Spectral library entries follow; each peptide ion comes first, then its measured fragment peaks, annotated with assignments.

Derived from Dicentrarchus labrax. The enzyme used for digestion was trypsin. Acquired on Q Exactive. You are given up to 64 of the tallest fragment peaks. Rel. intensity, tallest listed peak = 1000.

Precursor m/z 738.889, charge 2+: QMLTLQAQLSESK
- 102.0555 (250) (Imm-E)
- 110.0717 (436)
- 120.0810 (345)
- 129.1025 (388) (y1-H2O+)
- 130.0864 (271) (y1-NH3+)
- 136.0758 (859)
- 147.1129 (489) (y1+)
- 166.0977 (178)
- 167.0818 (820)
- 175.1189 (201)
- 183.1131 (278) (int(LS-H2O))
- 184.1081 (769)
- 187.1442 (437) (int(LT-CO))
- 193.0975 (351)
- 197.1282 (304) (int(LT-H2O))
- 200.1032 (271) (int(QA))
- 201.1237 (831) (int(LS))
- 214.1010 (444)
- 215.1393 (378) (int(LT))
- 229.1185 (466)
- 232.1116 (679) (a2+)
- 234.1452 (663) (y2+)
- 242.0953 (599) (b2-H2O+)
- 258.1084 (234)
- 260.1061 (861) (b2+)
- 286.1403 (381)
- 301.1301 (186)
- 311.1346 (207)
- 343.1974 (216) (int(TLQ))
- 345.1772 (263) (y3-H2O+)
- 355.1800 (440) (b3-H2O+)
- 356.1638 (438) (b3-NH3+)
- 363.1880 (228) (y3+)
- 373.1903 (519) (b3+)
- 438.2165 (189)
- 439.2012 (971)
- 450.2201 (824) (y4+)
- 456.2278 (218) (b4-H2O+)
- 457.2104 (817) (b4-NH3+)
- 516.2887 (339)
- 563.3030 (527) (y5+)
- 641.3309 (278)
- 674.3354 (309) (y6-NH3+)
- 688.3381 (542)
- 691.3606 (417) (y6+)
- 729.8838 (444) (precursor-H2O++)
- 730.3857 (635) (precursor-H2O++ isotope)
- 746.3854 (290)
- 762.3997 (1000) (y7+)
- 825.3957 (397)
- 831.3802 (172)
- 872.4463 (178) (y8-H2O+)
- 873.4355 (639) (y8-NH3+)
- 890.4589 (870) (y8+)
- 896.4633 (368) (b8-H2O+)
- 1003.5422 (853) (y9+)
- 1009.5478 (178) (b9-H2O+)
- 1055.4943 (539)
- 1100.5536 (252)
- 1104.5913 (695) (y10+)
- 1168.5585 (302)
- 1217.6691 (420) (y11+)
- 1218.6694 (472) (y11+ isotope)
- 1281.6495 (281)
Reliability: 99%

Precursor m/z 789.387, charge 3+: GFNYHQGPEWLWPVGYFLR
- 169.1339 (139)
- 170.0604 (51)
- 175.1194 (98) (y1+)
- 177.1027 (41) (a2+)
- 183.1132 (43)
- 197.1288 (78)
- 199.1810 (158)
- 201.1060 (71)
- 201.1238 (85)
- 227.1758 (140)
- 229.1012 (79)
- 229.1187 (61)
- 240.0983 (31)
- 257.1249 (36)
- 272.1761 (39)
- 276.1348 (82)
- 298.2131 (129)
- 328.1696 (43)
- 335.1752 (71)
- 342.2029 (30)
- 367.2344 (28)
- 383.3022 (30)
- 389.2192 (33)
- 404.1939 (32)
- 411.2973 (49)
- 426.2431 (62) (y7++)
- 450.2021 (62)
- 457.2115 (80)
- 459.2682 (56)
- 470.1911 (35)
- 510.2505 (50)
- 563.2871 (66)
- 583.2760 (30)
- 601.2308 (28)
- 619.2702 (33) (b5+)
- 655.3572 (209) (y5+)
- 685.3243 (62)
- 692.3285 (64)
- 714.3682 (38)
- 747.3215 (75) (b6+)
- 754.4254 (124) (y6+)
- 791.3968 (114)
- 804.3453 (42) (b7+)
- 823.5044 (56)
- 827.3984 (44)
- 831.4208 (59)
- 834.4583 (39) (y7-NH3+)
- 845.4066 (86)
- 851.4788 (1000) (y7+)
- 890.4713 (38)
- 922.4355 (68)
- 976.4857 (43)
- 986.5291 (90)
- 1003.5588 (38)
- 1019.4912 (562)
- 1030.4410 (82) (b9+)
- 1037.5603 (224) (y8+)
- 1055.5498 (264)
- 1118.5605 (35)
- 1150.6433 (35) (y9+)
- 1168.6361 (60)
- 1188.5267 (29) (a10+)
- 1216.5204 (103) (b10+)
- 1329.6047 (136) (b11+)
Reliability: 99%

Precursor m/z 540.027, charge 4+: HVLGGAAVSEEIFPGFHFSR
- 164.1182 (45)
- 169.0973 (44) (int(VS-H2O))
- 171.0766 (53)
- 175.1190 (119) (y1+)
- 185.1648 (52) (int(VL-CO))
- 187.1078 (51) (int(VS))
- 189.0872 (180) (int(SE-CO))
- 196.7697 (44)
- 199.0715 (53) (int(SE-H2O))
- 209.1395 (143) (a2+)
- 213.1592 (52) (int(VL))
- 215.1394 (154) (int(EI-CO))
- 217.0822 (273) (int(SE))
- 225.0983 (53)
- 233.1650 (64)
- 237.1344 (180) (b2+)
- 241.0820 (68) (int(EE-H2O))
- 243.1340 (70) (int(EI))
- 244.0929 (144)
- 259.0927 (141) (int(EE))
- 262.1508 (46) (y2+)
- 278.1543 (49)
- 285.1348 (42) (int(FH))
- 301.0592 (44)
- 302.1504 (52) (int(FPG))
- 328.1151 (42) (int(SEE-H2O))
- 332.2083 (58) (b3-H2O+)
- 338.1825 (65)
- 346.1243 (268) (int(SEE))
- 371.6979 (62)
- 375.6869 (50) (y6++)
- 392.1954 (141) (y3-NH3+)
- 409.2191 (80) (y3+)
- 424.2141 (269) (y7++)
- 435.2713 (62)
- 459.2083 (55) (int(SEEI))
- 464.2625 (66) (b5+)
- 497.7480 (74) (y8++)
- 505.2806 (48)
- 507.2668 (81)
- 507.3043 (81) (a6+)
- 535.2986 (311) (b6+)
- 544.2167 (44)
- 546.2789 (183) (y4+)
- 562.3015 (265)
- 578.3430 (137) (a7+)
- 582.3401 (67)
- 606.3361 (698) (b7+)
- 609.3181 (104)
- 633.3373 (114)
- 657.3008 (147)
- 694.3505 (50)
- 702.3558 (46)
- 705.4028 (85) (b8+)
- 720.3697 (192)
- 722.4007 (59)
- 750.3721 (139) (y6+)
- 770.3828 (122)
- 830.3987 (44) (y7-NH3+)
- 831.4039 (72)
- 835.4842 (59)
- 847.4205 (1000) (y7+)
- 994.4893 (259) (y8+)
- 1107.5719 (80) (y9+)
Reliability: 99%